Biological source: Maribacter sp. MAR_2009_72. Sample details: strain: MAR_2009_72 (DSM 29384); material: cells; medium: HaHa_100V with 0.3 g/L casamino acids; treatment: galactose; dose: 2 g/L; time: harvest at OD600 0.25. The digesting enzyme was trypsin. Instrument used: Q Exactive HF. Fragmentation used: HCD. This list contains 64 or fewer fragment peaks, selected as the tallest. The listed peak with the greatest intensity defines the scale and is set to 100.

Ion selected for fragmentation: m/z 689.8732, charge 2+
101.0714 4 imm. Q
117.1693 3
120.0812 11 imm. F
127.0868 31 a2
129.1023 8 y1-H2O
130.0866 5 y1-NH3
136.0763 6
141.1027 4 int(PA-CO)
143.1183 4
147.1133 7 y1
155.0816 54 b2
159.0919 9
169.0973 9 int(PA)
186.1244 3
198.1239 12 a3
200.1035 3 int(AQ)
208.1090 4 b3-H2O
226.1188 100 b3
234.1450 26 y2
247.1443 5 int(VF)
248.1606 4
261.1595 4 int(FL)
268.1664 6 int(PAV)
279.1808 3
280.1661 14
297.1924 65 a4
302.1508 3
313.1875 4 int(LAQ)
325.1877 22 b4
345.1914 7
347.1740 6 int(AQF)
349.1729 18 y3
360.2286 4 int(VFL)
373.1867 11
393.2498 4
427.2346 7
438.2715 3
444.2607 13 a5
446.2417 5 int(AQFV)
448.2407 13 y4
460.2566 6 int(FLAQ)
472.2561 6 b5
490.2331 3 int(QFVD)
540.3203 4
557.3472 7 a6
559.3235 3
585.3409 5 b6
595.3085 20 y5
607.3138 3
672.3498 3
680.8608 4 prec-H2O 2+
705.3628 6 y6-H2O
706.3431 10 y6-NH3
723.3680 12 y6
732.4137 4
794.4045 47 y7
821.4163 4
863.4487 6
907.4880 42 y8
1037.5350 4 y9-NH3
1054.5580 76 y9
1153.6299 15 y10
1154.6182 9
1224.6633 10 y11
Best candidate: GPAVFLAQFVDSK, 0.99
Mods: none
Cleavages seen: 11 of 12
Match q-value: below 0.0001
Measured neutral mass: 1377.732 Da
Order not shown by the fragments: G1-P2